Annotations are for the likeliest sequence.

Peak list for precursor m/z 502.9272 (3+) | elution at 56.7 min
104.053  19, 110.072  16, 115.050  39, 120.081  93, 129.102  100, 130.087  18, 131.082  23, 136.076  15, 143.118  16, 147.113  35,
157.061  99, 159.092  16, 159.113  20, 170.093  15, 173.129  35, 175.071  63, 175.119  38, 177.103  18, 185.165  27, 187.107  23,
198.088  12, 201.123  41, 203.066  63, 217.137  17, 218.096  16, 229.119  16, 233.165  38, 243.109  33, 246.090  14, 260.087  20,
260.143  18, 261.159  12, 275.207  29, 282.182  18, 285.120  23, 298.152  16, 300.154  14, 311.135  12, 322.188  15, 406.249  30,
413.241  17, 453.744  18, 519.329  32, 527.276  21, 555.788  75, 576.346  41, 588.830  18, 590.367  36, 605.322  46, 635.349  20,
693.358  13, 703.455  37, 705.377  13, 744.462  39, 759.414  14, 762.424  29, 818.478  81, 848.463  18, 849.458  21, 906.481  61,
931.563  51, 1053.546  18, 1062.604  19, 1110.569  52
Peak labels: 147.113 y1 +K, 275.207 y2 +K, 406.249 y3 +M, 519.329 y4 +L, 590.367 y5 +A, 703.455 y6 +L, 818.478 y7 +D, 931.563 y8 +L, 1062.604 y9 +M, 588.830 y10^2 +N, 203.066 b2 +SD, 260.087 b3 +G, 129.102 y1-H2O, 130.087 y1-NH3, 175.071 a2, 243.109 internal GAN, 300.154 internal DLA, 413.241 internal LDLA, 104.053 M immonium
Proposed sequence: SDGANMLDLALMKK, probability 99%
Modifications: none | Elemental formula: C63H111N17O21S2 | Theoretical neutral mass: 1505.7582 Da | Mass error: +1.1 ppm | Intensity explained: 36% | Precursor neutral mass: 1505.760 Da | Residues whose order the peaks leave open: S1-D2
Apparently also in the isolation window: VSLVGFGSWSVSKR, 3+, precursor 503.61. Ions: 175.119 y1, 187.107 b2, 576.346 y5, 762.424 y6, 849.458 y7, 906.481 y8, 1053.546 y9, 1110.569 y10

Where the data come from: Material from Maribacter sp. MAR_2009_72 was analysed. The sample: strain: MAR_2009_72 (DSM 29384); material: cells; medium: HaHa_100V with 0.3 g/L casamino acids; treatment: galactose; dose: 2 g/L; time: harvest at OD600 0.25. Digestion enzyme: trypsin. Fragmentation by HCD; spectra measured on Q Exactive HF.